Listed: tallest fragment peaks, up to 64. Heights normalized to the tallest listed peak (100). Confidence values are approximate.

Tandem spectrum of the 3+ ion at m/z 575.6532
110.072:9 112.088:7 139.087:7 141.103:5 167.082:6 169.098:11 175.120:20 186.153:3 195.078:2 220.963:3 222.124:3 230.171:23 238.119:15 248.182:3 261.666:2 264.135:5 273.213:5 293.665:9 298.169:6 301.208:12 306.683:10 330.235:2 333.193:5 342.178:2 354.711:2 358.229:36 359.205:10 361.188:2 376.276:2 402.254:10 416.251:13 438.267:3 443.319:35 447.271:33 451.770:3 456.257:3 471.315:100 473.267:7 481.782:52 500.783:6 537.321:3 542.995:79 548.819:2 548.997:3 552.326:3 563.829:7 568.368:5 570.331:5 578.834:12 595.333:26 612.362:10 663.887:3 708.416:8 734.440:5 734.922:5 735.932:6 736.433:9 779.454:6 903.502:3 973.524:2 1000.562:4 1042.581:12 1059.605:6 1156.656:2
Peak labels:
y1 175.12
y3 359.21
y5 612.36
y5 2+ 306.68
y8 2+ 447.27
b1 301.21
b2 358.23
b3 471.32
b4 568.37
y3-NH3 342.18
y5-NH3 595.33
y5-NH3 2+ 298.17
y6-NH3 708.42
y6-NH3 2+ 354.71
y7-NH3 779.45
y8-H2O 2+ 438.27
y9-H3PO4 2+ 481.78
y10-H3PO4 1059.61
y11-H3PO4 1156.66
y11-H3PO4 2+ 578.83
y13-H3PO4 2+ 663.89
b6-H3PO4 734.44
a1 273.21
a2 330.24
a3 443.32
parent-H3PO4 3+ 543.00
internal-PA-CO 141.10
internal-PA 169.10
R-NH3 immonium 112.09
cleaved tag 230.17
Best candidate: (+229.16)-AGLPPS(+79.97)PALPRPSR (99%)
PTMs: a TMT 6/10/11-plex tag on the N-terminus and phosphorylation on S6
Chemical formula: C71[13C]4H127N21[15N]O22P
Explained intensity: 75%
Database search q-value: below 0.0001
Source protein: Synaptopodin (Synpo, Q8CC35)
Protein positions: 849-862
Measured neutral mass: 1723.938 Da

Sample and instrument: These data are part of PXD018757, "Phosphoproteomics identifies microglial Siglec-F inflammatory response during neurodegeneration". Species of origin: Mus musculus. Sample details: method: TMT labelled, phosphopeptide enrichment, LC-MS/MS. Cleavage enzyme: trypsin. Fragmented by HCD.